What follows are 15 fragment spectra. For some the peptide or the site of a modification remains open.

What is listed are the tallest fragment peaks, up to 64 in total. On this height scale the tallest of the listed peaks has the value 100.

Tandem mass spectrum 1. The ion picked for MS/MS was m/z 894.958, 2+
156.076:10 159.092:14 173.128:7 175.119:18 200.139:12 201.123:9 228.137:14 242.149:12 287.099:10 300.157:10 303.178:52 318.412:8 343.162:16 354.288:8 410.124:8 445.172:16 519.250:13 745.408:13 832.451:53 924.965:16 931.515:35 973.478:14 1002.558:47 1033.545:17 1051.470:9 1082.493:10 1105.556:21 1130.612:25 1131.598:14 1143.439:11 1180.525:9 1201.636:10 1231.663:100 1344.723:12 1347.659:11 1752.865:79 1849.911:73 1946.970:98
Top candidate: ASNGDITQAVSLLTDQR (confident, 99%)
Modified residues: none; Share of listed intensity explained: 45%; Cleavages seen: 10 of 16; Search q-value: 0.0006; From protein: Ubiquitin carboxyl-terminal hydrolase 28 (Usp28, Q5I043); Observed mass: 1787.901 Da; Residues the ladder does not order: A1-D5, T14-D15
Explained peaks:
1231.663 → y11
832.451 → y7
303.178 → y2
1002.558 → y9
931.515 → y8
1130.612 → y10
175.119 → y1
445.172 → b5
519.250 → y4
745.408 → y6
1344.723 → y12
287.099 → internal NGD
201.123 → internal SL
173.128 → internal SL-28

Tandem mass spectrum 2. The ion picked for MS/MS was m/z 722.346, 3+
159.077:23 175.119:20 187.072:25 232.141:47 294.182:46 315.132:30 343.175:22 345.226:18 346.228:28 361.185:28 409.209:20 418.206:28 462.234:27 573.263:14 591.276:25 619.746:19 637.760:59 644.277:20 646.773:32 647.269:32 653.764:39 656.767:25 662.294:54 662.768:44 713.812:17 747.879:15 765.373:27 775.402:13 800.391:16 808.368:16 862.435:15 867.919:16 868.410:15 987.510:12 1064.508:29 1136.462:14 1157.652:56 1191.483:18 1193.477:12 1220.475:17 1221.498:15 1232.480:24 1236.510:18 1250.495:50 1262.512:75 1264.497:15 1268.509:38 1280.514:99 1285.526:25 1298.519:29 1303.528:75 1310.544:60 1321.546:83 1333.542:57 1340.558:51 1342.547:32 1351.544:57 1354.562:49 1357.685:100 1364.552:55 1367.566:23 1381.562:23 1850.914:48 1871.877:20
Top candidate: DAQVQEHPSASHLENIDFK (probable, 90%)
Modified residues: none; Share of listed intensity explained: 19%; Cleavages seen: 8 of 18; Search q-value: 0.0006; From protein: Midasin (Mdn1, A2ANY6); Observed mass: 2164.016 Da; Residues the ladder does not order: D1-A2, V4-E6, P8-H12, E14-I16, F18-K19
Explained peaks:
1357.685 → y12
1850.914 → y16
294.182 → y2
315.132 → b3
765.373 → y6
187.072 → b2
159.077 → a2
409.209 → y3
1871.877 → b17
644.277 → b12^2
867.919 → y15-17^2
808.368 → b7
747.879 → y13^2

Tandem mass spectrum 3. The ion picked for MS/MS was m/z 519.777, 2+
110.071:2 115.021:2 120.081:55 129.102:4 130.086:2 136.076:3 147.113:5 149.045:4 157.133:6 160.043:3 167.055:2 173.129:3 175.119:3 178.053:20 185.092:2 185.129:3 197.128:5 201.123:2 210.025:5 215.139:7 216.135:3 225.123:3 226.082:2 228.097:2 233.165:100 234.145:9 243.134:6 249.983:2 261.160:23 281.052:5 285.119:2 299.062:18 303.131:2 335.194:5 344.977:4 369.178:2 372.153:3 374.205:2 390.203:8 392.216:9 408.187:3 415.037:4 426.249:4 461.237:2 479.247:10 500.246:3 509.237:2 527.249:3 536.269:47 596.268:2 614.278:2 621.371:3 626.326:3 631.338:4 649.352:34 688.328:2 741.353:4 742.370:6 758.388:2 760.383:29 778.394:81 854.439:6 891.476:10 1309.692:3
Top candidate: FIEIGSGTSK (confident, 99%)
Modified residues: none; Share of listed intensity explained: 74%; Cleavages seen: 9 of 9; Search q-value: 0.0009; From protein: RISC-loading complex subunit TARBP2 (Tarbp2, P97473); Observed mass: 1037.539 Da; Residues the ladder does not order: none
Explained peaks:
233.165 → a2
778.394 → y8
120.081 → Imm-F
536.269 → y6
649.352 → y7
760.383 → y8-18
261.160 → b2
891.476 → y9
479.247 → y5
392.216 → y4
234.145 → y2
390.203 → b3
215.139 → internal IE-28
243.134 → internal IE
335.194 → y3
147.113 → y1
129.102 → y1-18
631.338 → y7-18
216.135 → y2-18
225.123 → internal IE-18
374.205 → y4-18
130.086 → y1-17
303.131 → internal GSGT
461.237 → y5-18

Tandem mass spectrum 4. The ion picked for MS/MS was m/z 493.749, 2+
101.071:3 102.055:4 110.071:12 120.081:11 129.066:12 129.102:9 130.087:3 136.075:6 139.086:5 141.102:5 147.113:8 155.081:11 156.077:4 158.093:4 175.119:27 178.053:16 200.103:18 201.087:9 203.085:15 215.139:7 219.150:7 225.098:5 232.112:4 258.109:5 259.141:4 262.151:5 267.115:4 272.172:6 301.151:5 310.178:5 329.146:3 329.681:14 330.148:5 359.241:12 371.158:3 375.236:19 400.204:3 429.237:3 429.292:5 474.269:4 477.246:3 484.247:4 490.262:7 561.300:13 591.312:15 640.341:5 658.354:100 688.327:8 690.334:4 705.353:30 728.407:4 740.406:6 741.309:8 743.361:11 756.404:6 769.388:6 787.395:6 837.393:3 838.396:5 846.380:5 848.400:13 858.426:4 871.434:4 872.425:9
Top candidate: AGAEPSDAIR (confident, 99%)
Modified residues: none; Share of listed intensity explained: 42%; Cleavages seen: 7 of 9; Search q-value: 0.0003; From protein: Pachytene checkpoint protein 2 homolog (Trip13, Q3UA06); Observed mass: 985.483 Da; Residues the ladder does not order: A1-G2, A8-I9
Explained peaks:
658.354 → y6
175.119 → y1
200.103 → b3
329.681 → y6^2
561.300 → y5
359.241 → y3
129.066 → b2
769.388 → y7-18
787.395 → y7
301.151 → a4
640.341 → y6-18
258.109 → internal GAE
102.055 → Imm-E
858.426 → y8
158.093 → y1-17
474.269 → y4
329.146 → b4
101.071 → a2
371.158 → internal PSDA

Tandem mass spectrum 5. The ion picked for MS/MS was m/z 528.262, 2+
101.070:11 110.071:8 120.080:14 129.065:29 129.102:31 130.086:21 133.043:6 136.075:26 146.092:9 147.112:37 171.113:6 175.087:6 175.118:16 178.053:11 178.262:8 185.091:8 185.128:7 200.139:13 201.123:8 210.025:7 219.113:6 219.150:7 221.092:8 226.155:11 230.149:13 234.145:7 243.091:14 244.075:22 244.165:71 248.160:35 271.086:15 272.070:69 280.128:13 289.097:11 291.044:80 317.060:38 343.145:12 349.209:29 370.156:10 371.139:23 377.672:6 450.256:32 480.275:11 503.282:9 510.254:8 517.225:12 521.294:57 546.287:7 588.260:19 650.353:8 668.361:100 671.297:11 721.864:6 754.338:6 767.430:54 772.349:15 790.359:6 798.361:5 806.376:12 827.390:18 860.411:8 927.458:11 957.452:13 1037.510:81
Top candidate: QC(+57.02)VFATTTK (confident, 99%)
Modified residues: carbamidomethylation on C2; Share of listed intensity explained: 50%; Cleavages seen: 8 of 8; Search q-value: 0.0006; From protein: Metal-response element-binding transcription factor 2 (Mtf2, Q02395); Observed mass: 1054.509 Da; Residues the ladder does not order: none
Explained peaks:
668.361 → y6
272.070 → b2-17
521.294 → y5
767.430 → y7
147.112 → y1
248.160 → y2
450.256 → y4
129.102 → y1-18
349.209 → y3
371.139 → b3-17
130.086 → y1-17
588.260 → b5-18
271.086 → b2-18
120.080 → Imm-F
230.149 → y2-18
517.225 → b4-18
289.097 → b2
927.458 → y8
101.070 → a1
370.156 → b3-18
503.282 → y5-18
650.353 → y6-18
133.043 → Imm-C(cam)
219.113 → internal FA
790.359 → b7-18

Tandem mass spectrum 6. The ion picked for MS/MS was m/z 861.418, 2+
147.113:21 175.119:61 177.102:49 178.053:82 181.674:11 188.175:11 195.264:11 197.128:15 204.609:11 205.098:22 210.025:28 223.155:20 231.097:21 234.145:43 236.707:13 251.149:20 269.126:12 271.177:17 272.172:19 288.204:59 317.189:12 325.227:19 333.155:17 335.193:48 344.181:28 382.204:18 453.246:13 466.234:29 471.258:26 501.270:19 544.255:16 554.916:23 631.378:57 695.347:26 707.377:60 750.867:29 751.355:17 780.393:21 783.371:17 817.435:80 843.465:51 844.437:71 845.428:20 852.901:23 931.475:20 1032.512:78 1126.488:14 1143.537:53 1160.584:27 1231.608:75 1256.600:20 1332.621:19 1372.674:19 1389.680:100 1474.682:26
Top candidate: GFQGTAQTSHGALMTSK (confident, 99%)
Modified residues: none; Share of listed intensity explained: 50%; Cleavages seen: 13 of 16; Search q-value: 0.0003; From protein: Terminal nucleotidyltransferase 4B (Tent4b, Q68ED3); Observed mass: 1720.821 Da; Residues the ladder does not order: G1-F2, G4-T5, G11-A12
Explained peaks:
1389.680 → y14
1032.512 → y10
1231.608 → y12
844.437 → y8
707.377 → y7
1143.537 → b12
177.102 → a2
335.193 → y3
234.145 → y2
750.867 → y15-17^2
466.234 → y4
1160.584 → y11
695.347 → y14^2
852.901 → p-17^2
205.098 → b2
147.113 → y1
931.475 → y9
1256.600 → b13
1372.674 → y14-17
333.155 → b3
544.255 → b6-18
1126.488 → b12-17

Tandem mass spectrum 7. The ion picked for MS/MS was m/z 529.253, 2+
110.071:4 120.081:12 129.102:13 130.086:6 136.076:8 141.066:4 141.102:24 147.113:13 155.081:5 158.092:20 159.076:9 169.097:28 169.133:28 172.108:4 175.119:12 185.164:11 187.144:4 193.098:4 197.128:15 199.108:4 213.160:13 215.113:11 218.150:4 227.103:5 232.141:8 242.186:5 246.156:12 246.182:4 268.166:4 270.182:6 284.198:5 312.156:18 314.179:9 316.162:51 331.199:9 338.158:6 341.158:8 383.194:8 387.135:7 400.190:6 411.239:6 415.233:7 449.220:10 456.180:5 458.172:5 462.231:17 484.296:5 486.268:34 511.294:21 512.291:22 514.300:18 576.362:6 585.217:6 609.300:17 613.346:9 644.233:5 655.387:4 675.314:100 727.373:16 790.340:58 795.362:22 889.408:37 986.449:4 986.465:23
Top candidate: APVDPEC(+57.02)AAK (confident, 99%)
Modified residues: carbamidomethylation on C7; Share of listed intensity explained: 49%; Cleavages seen: 7 of 9; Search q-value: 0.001; From protein: Poly [ADP-ribose] polymerase 2 (Parp2, O88554); Observed mass: 1056.491 Da; Residues the ladder does not order: P5-E6, C7-A8
Explained peaks:
675.314 → y6
790.340 → y7
889.408 → y8
169.133 → internal PV-28
169.097 → b2
141.102 → a2
986.465 → y9
312.156 → internal PVD
462.231 → b5-18
197.128 → internal PV
129.102 → y1-18
147.113 → y1
449.220 → y4
383.194 → b4
387.135 → internal PEC(+57.02)
338.158 → y6^2
130.086 → y1-17
458.172 → internal PEC(+57.02)A
227.103 → internal PE
218.150 → y2
268.166 → b3
199.108 → internal PE-28

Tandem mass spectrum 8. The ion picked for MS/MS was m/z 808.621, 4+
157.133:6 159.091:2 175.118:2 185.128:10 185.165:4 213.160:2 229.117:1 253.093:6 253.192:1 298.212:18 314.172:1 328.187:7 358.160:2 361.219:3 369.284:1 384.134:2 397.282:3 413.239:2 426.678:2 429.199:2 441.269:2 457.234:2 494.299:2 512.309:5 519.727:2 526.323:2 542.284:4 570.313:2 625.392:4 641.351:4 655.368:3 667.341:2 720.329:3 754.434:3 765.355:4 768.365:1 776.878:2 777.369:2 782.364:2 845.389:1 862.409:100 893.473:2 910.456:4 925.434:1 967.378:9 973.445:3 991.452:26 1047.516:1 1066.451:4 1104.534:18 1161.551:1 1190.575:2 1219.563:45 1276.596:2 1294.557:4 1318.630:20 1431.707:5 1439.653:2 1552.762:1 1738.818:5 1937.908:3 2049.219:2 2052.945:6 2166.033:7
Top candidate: DHMVTMHDVLDAQWLYDNHKDESYLR (confident, 99%)
Modified residues: none; Share of listed intensity explained: 20%; Cleavages seen: 17 of 25; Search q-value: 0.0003; From protein: H/ACA ribonucleoprotein complex subunit DKC1 (Dkc1, Q9ESX5); Observed mass: 3230.455 Da; Residues the ladder does not order: D1-H2, V4-H7, A12-Q13, E22-L25
Explained peaks:
967.378 → b8
2166.033 → y17
2052.945 → y16
253.093 → b2
1738.818 → y13
765.355 → y6-17
1066.451 → b9
910.456 → y7
1294.557 → b11
720.329 → y11^2
1937.908 → y15
384.134 → b3
159.091 → Imm-W
782.364 → y6
1439.653 → y11
175.118 → y1
426.678 → b7^2
1190.575 → y19^2
776.878 → y12^2
1276.596 → y10
667.341 → y5
1047.516 → y8
925.434 → y14-17^2
1161.551 → y9
768.365 → y12-17^2
1552.762 → y12

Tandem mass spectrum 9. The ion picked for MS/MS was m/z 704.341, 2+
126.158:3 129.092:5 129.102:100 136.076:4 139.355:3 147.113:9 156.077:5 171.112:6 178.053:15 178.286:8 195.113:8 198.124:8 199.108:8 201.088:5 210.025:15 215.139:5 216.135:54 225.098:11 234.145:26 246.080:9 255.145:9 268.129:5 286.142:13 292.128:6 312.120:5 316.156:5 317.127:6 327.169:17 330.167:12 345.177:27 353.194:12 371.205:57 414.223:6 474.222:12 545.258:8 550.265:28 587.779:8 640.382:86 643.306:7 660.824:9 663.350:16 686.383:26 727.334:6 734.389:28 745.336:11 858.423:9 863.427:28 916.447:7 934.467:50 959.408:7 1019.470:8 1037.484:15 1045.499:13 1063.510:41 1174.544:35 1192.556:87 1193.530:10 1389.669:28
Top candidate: SKEASEELYHSK (likely, 75%)
Observed mass: 1406.667 Da
Explained peaks:
129.102 → y1-18
1192.556 → y10
371.205 → y3
216.135 → b2
1063.510 → y9
1174.544 → b10
345.177 → b3
234.145 → y2
327.169 → b3-18
1037.484 → b9
1045.499 → y9-18
353.194 → y3-18
225.098 → internal HS
147.113 → y1
660.824 → y11^2
587.779 → b10^2
1019.470 → b9-18
198.124 → b2-18
199.108 → b2-17
201.088 → internal EA
136.076 → Imm-Y

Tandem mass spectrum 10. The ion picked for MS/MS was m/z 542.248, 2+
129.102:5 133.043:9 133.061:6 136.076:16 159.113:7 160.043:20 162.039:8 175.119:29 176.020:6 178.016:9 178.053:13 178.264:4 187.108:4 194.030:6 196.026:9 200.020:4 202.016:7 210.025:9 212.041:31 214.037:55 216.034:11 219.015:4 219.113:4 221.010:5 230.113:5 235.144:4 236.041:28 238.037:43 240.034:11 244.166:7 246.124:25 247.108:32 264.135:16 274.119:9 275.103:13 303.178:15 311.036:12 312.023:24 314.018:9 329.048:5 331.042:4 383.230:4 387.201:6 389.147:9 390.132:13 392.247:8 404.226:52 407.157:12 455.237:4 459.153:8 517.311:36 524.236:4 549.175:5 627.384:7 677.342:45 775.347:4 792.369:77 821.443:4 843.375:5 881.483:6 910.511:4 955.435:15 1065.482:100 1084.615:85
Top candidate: QYDC(+57.02)LTQR (confident, 99%)
Modified residues: carbamidomethylation on C4; Share of listed intensity explained: 36%; Cleavages seen: 7 of 7; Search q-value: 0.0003; From protein: Probable U3 small nucleolar RNA-associated protein 11 (Utp11, Q9CZJ1); Observed mass: 1082.481 Da; Residues the ladder does not order: none
Explained peaks:
792.369 → y6
404.226 → y3
677.342 → y5
517.311 → y4
175.119 → y1
136.076 → Imm-Y
264.135 → a2
955.435 → y7
303.178 → y2
275.103 → b2-17
390.132 → b3-17
407.157 → b3
389.147 → b3-18
133.043 → Imm-C(cam)
274.119 → b2-18
387.201 → y3-17
549.175 → b4-18
775.347 → y6-17

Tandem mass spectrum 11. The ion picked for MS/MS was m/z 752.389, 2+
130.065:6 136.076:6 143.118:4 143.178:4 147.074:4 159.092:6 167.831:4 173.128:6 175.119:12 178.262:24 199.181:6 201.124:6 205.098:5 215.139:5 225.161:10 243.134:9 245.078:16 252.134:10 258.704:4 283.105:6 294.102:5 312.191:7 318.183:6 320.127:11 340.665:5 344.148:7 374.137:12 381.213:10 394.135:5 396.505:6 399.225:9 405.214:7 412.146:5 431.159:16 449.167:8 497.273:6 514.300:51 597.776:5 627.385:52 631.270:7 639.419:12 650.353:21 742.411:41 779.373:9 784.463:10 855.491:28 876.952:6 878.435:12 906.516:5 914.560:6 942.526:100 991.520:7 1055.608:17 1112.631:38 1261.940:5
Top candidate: EDFGLSIDIPLER (confident, 99%)
Modified residues: none; Share of listed intensity explained: 65%; Cleavages seen: 9 of 12; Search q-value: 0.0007; From protein: RNA N(6)-adenosine-methyltransferase METTL16 (Mettl16, Q9CQG2); Observed mass: 1502.763 Da; Residues the ladder does not order: E1-D2, P10-E12
Explained peaks:
942.526 → y8
627.385 → y5
514.300 → y4
742.411 → y6
1112.631 → y10
855.491 → y7
1055.608 → y9
431.159 → b4-18
245.078 → b2
175.119 → y1
374.137 → b3-18
320.127 → internal DFG
243.134 → internal LE
449.167 → b4
405.214 → internal FGLS
631.270 → b6-18
497.273 → y4-17
173.128 → internal LS-28
201.124 → internal LS
318.183 → internal FGL
215.139 → internal LE-28
205.098 → internal FG

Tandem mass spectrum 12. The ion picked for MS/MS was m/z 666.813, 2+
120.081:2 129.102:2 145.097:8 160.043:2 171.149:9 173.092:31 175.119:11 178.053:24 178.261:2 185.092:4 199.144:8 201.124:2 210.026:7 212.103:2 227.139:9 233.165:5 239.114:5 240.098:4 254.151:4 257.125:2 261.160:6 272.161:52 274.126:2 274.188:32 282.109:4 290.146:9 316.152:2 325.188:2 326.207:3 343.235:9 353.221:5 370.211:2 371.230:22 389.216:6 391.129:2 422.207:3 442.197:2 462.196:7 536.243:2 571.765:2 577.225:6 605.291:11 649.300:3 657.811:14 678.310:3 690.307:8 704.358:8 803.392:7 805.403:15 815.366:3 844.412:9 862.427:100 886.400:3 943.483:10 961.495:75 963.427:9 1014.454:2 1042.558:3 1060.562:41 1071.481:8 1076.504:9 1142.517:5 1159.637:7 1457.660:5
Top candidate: QQLC(+57.02)LLDGDDR (probable, 90%)
Modified residues: carbamidomethylation on C4; Share of listed intensity explained: 14%; Cleavages seen: 8 of 10; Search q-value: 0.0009; From protein: Origin recognition complex subunit 1 (Orc1, Q9Z1N2); Observed mass: 1331.611 Da; Residues the ladder does not order: G8-D9
Explained peaks:
657.811 → p-18^2
175.119 → y1
963.427 → y8
1076.504 → y9
290.146 → y2
690.307 → y6
462.196 → y4
803.392 → y7
577.225 → y5
239.114 → b2-18
240.098 → b2-17
257.125 → b2
370.211 → b3

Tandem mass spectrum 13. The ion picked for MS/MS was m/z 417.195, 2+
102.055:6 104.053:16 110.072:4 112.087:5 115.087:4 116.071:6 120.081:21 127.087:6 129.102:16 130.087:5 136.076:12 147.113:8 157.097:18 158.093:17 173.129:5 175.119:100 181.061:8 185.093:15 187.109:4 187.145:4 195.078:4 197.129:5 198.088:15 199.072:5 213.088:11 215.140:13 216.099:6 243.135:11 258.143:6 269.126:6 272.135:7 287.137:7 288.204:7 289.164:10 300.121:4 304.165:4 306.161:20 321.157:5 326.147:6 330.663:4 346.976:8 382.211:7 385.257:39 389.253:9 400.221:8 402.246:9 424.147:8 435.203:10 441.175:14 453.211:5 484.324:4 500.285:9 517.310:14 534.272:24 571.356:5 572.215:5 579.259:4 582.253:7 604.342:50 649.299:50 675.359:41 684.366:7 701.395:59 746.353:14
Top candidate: SPDVEMR (confident, 99%)
Modified residues: none; Share of listed intensity explained: 35%; Cleavages seen: 6 of 6; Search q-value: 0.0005; From protein: U3 small nucleolar RNA-associated protein 6 homolog (Utp6, Q8VCY6); Observed mass: 832.375 Da; Residues the ladder does not order: none
Explained peaks:
175.119 → y1
649.299 → y5
534.272 → y4
306.161 → y2
157.097 → a2
158.093 → y1-17
104.053 → Imm-M
185.093 → b2
746.353 → y6
435.203 → y3
102.055 → Imm-E
112.087 → Imm-R-17
300.121 → b3

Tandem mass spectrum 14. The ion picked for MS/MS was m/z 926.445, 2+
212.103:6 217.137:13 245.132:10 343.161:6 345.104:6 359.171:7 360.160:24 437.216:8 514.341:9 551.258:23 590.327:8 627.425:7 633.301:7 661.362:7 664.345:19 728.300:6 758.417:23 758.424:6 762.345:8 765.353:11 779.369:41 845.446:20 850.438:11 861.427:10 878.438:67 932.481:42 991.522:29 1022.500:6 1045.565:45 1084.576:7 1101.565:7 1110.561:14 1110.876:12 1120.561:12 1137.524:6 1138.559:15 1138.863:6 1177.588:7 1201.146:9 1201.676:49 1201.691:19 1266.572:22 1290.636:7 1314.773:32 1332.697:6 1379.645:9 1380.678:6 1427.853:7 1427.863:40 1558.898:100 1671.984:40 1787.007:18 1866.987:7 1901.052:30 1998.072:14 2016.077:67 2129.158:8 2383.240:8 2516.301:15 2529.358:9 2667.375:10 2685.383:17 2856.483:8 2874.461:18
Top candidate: MLDLLEDFLEHEGYK (probable, 90%)
Modified residues: none; Share of listed intensity explained: 9%; Cleavages seen: 8 of 14; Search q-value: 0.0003; From protein: Chromodomain-helicase-DNA-binding protein 4 (Chd4, Q6PDQ2); Observed mass: 1850.875 Da; Residues the ladder does not order: M1-L2, F8-L9, H11-K15
Explained peaks:
360.160 → b3
1266.572 → y10
217.137 → a2
245.132 → b2
1379.645 → y11
762.345 → y6
633.301 → y5
1137.524 → y9
1022.500 → y8

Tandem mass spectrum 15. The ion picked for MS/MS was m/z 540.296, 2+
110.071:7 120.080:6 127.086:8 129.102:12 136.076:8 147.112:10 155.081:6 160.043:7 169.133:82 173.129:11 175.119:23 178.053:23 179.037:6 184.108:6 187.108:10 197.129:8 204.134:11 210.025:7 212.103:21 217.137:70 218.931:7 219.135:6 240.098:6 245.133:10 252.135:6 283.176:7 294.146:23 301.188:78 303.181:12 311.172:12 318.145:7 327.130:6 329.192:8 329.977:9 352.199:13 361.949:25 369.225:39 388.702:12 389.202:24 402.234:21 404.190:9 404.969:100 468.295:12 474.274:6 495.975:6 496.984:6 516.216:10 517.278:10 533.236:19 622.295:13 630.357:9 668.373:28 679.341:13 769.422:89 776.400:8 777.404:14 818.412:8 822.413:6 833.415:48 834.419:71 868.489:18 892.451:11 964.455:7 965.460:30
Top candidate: NPVTEAVPPR (confident, 99%)
Modified residues: none; Share of listed intensity explained: 24%; Cleavages seen: 6 of 9; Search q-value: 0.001; From protein: Probable ATP-dependent RNA helicase DDX10 (Ddx10, Q80Y44); Observed mass: 1078.577 Da; Residues the ladder does not order: N1-P2, E5-A6
Explained peaks:
769.422 → y7
369.225 → y3
668.373 → y6
175.119 → y1
294.146 → b3-17
212.103 → b2
868.489 → y8
352.199 → y3-17
468.295 → y4
311.172 → b3
283.176 → a3
474.274 → y9-18^2
184.108 → a2

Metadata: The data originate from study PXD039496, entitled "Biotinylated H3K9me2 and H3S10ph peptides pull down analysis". Organism of origin: Mus musculus. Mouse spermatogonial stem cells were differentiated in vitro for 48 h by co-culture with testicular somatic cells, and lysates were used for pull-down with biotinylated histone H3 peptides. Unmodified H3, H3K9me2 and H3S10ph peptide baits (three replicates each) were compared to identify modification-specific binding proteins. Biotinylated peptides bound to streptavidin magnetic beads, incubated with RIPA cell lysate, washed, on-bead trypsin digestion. Protease used: trypsin. The instrument in this experiment was Orbitrap Fusion Lumos. The software merged each recognised isotope cluster into one peak at charge 1.